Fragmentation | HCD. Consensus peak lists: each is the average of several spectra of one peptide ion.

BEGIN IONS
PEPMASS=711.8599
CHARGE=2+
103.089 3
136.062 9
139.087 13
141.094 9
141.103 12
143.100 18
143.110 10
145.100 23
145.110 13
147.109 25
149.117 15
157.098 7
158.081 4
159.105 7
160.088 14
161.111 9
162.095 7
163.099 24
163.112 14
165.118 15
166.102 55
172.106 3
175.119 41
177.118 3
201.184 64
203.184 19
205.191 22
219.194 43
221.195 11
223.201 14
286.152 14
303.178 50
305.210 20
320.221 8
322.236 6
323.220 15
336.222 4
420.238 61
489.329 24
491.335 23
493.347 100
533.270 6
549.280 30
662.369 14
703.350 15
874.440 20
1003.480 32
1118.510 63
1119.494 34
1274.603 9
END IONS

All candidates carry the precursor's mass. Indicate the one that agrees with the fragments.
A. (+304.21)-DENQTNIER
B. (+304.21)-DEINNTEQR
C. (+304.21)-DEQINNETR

Choose B, (+304.21)-DEINNTEQR. In terms of matched b and y ions, the counts are 5 for A, 8 for B and 5 for C.

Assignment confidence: almost certain, 99%
Labelled peaks:
| m/z | ion |
|---|---|
| 420.238 | b1 |
| 303.178 | y2 |
| 175.119 | y1 |
| 1003.480 | y8 |
| 549.280 | b2 |
| 305.210 | cleaved tag |
| 874.440 | y7 |
| 703.350 | p-NH3^2+ |
| 662.369 | b3 |
| 286.152 | y2-NH3 |
| 533.270 | y4 |